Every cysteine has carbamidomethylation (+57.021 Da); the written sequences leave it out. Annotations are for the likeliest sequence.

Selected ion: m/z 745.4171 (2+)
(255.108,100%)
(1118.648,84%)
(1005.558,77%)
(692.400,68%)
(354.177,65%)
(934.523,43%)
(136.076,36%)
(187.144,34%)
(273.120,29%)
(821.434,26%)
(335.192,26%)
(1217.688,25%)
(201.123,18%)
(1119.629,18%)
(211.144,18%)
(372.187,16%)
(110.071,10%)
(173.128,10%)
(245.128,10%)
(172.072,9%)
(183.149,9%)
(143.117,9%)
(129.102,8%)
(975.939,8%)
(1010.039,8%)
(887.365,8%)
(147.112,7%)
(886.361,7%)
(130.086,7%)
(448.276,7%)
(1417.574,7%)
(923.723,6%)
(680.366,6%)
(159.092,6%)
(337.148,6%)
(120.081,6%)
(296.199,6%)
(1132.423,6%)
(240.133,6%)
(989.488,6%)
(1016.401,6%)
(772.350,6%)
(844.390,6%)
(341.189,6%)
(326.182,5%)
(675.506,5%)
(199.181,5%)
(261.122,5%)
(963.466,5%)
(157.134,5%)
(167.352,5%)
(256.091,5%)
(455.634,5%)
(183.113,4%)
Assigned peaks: imm(F) 120.081, y1-H2O 129.102, y1-NH3 130.086, y1 147.112, b2 172.072, int TV-CO 173.128, int TV-H2O 183.113, int TV 201.123, a3 245.128, b3-H2O 255.108, b3-NH3 256.091, b3 273.120, y3 335.192, b4-H2O 354.177, b4 372.187, y4 448.276, y6 692.400, y7 821.434, y8 934.523, y9 1005.558, y10 1118.648
Plausible peptides: {"NGTVIALEPFISTK": 0.99}
Modifications: none
Elemental formula: C68H112N16O21
Calculated mass: 1488.8188 Da
Explained intensity: 67%
Cleavages seen: 10 of 13
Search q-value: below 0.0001
From protein: Methionine aminopeptidase 2 (mapB, O34484)
Residues: 195-208
Taxon: Bacillus subtilis
Observed mass: 1488.820 Da
Stretches of unproven order: N1-G2, P9-F10, S12-T13

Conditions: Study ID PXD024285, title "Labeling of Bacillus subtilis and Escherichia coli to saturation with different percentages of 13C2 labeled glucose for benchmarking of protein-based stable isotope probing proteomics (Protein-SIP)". Organisms in this study: Escherichia coli and Bacillus subtilis subsp. subtilis 6051-HGW. The sample: strain: ATCC 6051; material: cells; medium: Bacillus minimal medium with glucose; treatment: glucose-2-13C labeling; dose: 0% 13C2 glucose (natural abundance). Proteins were subjected to digestion with trypsin. Setup: Q Exactive Plus, HCD.